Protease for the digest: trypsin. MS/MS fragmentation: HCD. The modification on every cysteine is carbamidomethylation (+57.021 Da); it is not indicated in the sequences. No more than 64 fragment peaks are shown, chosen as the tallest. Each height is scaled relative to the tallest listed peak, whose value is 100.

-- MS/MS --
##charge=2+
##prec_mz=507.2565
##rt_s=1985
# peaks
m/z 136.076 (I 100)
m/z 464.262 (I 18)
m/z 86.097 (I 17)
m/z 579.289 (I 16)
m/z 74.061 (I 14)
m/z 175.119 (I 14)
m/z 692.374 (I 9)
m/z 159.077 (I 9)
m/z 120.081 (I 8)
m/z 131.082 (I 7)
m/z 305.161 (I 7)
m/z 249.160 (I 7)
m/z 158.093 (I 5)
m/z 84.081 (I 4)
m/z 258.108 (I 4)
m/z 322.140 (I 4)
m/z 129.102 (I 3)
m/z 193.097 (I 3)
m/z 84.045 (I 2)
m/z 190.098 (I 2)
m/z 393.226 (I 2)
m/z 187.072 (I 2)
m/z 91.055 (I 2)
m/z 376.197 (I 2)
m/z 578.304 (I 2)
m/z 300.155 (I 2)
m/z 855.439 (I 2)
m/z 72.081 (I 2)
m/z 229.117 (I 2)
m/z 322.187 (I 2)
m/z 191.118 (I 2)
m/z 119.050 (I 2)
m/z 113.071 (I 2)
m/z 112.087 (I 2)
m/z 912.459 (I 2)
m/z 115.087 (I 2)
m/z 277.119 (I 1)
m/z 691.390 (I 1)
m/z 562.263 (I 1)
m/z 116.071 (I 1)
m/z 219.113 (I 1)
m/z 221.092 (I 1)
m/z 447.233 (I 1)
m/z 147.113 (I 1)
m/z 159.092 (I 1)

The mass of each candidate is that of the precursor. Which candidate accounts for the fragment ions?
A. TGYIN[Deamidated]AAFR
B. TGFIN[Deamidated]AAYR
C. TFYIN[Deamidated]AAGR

The answer is A. Matched b and y ions: 10 for A, 4 for B and 2 for C.

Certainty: 99%
Identified fragments: imm Y at 136.076; y4 at 464.262; imm L/I at 86.097; y5 at 579.289; a1 at 74.061; y1 at 175.119; y6 at 692.374; b2 at 159.077; imm F at 120.081; a2 at 131.082; y2-NH3 at 305.161; y1-NH3 at 158.093; internal N[Deamidated]AA at 258.108; b3 at 322.140; internal GY-CO at 193.097; y3 at 393.226; internal N[Deamidated]A at 187.072; y3-NH3 at 376.197; internal IN[Deamidated]A at 300.155; y7 at 855.439; internal IN[Deamidated] at 229.117; y2 at 322.187; internal AF-CO at 191.118; imm R-NH3 at 112.087; y8 at 912.459; y5-NH3 at 562.263; internal AF at 219.113; internal GY at 221.092; y4-NH3 at 447.233